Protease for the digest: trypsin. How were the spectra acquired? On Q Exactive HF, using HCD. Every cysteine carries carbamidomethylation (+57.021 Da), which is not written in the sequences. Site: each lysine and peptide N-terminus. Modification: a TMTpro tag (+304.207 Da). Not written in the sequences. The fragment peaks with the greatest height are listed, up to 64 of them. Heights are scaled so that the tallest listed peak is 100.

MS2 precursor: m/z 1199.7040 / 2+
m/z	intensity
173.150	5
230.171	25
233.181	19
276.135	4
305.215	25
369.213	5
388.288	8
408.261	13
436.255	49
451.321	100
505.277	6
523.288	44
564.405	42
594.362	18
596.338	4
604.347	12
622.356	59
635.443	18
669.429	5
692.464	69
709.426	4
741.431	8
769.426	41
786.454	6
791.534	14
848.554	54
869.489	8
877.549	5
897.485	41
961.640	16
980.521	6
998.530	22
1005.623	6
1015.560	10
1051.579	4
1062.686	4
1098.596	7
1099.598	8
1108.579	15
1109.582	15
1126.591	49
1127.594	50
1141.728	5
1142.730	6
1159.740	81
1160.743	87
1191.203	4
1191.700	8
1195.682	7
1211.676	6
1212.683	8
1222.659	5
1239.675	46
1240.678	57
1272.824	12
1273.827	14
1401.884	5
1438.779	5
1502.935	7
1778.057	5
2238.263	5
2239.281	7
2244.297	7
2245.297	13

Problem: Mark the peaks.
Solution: 451.321 y1+ +K; 564.405 y2+ +L; 635.443 y3+ +A; 692.464 y4+ +G; 791.534 y5+ +V; 848.554 y6+ +G; 961.640 y7+ +L; 1062.686 y8+ +T; 1159.740 y9+ +P; 1272.824 y10+ +L; 436.255 b1+ +M; 523.288 b2+ +S; 622.356 b3+ +V; 769.426 b4+ +F; 897.485 b5+ +Q; 998.530 b6+ +T; 1126.591 b7+ +Q; 1239.675 b8+ +L; 1141.728 y9-H2O+; 505.277 b2-H2O+; 604.347 b3-H2O+; 980.521 b6-H2O+; 1108.579 b7-H2O+; 1222.659 b8-NH3+; 408.261 a1+; 594.362 a3+; 741.431 a4+; 869.489 a5+; 1098.596 a7+; 1211.676 a8+; 1191.203 parent-NH3++; 276.135 int FQ; 369.213 int PTLG; 305.215 whole tag; 1099.598 a7+ iso1; 1109.582 b7-H2O+ iso1; 1127.594 b7+ iso1; 1142.730 y9-H2O+ iso1; 1160.743 y9+ iso1; 1191.700 parent-NH3++ iso1; 1212.683 a8+ iso1; 1240.678 b8+ iso1; 1273.827 y10+ iso1

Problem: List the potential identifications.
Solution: {"MSVFQTQLPTLGVGALK": 0.99}